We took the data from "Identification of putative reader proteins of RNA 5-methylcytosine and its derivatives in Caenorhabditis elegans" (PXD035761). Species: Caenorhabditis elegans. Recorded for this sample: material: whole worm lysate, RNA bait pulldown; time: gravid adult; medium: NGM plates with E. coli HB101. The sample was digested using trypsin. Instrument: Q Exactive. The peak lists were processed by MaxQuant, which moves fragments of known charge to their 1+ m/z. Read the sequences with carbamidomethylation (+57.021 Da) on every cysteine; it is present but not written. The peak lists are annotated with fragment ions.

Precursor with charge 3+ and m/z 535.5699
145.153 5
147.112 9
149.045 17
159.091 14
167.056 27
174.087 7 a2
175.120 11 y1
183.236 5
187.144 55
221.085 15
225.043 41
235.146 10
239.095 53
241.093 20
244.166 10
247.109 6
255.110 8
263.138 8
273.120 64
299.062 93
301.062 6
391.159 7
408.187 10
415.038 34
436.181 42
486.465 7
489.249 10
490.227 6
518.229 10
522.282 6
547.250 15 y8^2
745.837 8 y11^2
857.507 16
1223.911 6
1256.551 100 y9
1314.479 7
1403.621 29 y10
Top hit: NSFYQEMMENRR
Confidence in the match: 0.90
Modifications: none
Calculated mass: 1603.6871 Da
Precursor error: +0.5 ppm
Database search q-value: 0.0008
Residues whose order the peaks leave open: Q5-R11